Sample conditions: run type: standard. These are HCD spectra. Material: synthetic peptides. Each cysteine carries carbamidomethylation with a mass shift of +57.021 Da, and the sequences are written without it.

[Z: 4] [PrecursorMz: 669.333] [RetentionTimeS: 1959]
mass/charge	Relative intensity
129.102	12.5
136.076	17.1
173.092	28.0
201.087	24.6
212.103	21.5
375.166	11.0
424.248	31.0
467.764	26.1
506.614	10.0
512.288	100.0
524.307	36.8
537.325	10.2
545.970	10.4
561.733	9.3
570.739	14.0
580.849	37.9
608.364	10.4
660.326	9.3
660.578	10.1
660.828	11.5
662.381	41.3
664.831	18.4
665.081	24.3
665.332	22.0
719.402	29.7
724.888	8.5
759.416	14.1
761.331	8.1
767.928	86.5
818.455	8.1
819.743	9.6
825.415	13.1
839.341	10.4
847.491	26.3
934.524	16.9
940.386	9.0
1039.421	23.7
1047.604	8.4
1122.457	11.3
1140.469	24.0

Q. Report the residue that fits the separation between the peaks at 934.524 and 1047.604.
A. That is a gap of 113.080, so it matches leucine or isoleucine (L/I) (residue mass 113.084).

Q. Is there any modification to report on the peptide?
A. Modifications to report: none.

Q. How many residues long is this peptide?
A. 24 residues long.

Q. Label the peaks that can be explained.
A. {"y1-H2O": 129.102, "imm(Y)": 136.076, "a2": 173.092, "b2": 201.087, "int(PN)": 212.103, "int(PNY)": 375.166, "y8²⁺": 424.248, "y9²⁺": 467.764, "y14³⁺": 512.288, "y10²⁺": 524.307, "y4": 537.325, "y15³⁺": 545.970, "b10-H2O²⁺": 561.733, "b10²⁺": 570.739, "y11²⁺": 580.849, "y5": 608.364, "y12²⁺": 662.381, "parent-H2O⁴⁺": 664.831, "parent-NH3⁴⁺": 665.081, "parent-NH3⁴⁺ iso1": 665.332, "y13²⁺": 719.402, "y14-NH3²⁺": 759.416, "b7": 761.331, "y14²⁺": 767.928, "y15²⁺": 818.455, "y22³⁺": 825.415, "y8": 847.491, "y9": 934.524, "b9": 1039.421, "y10": 1047.604, "b10-H2O": 1122.457, "b10": 1140.469}

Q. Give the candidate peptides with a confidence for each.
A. AETEKSDYDTPNYLLSPAAAHRPK
Confidence: confident, 99%
Competing matches: n/a

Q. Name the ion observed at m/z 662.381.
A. The m/z 662.381 peak is y12²⁺, meaning the last 12 residues (YLLSPAAAHRPK), charge 2+.

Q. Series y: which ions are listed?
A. y4, y5, y8, y9, y10, y11, y12, y13, y14, y15 and y22.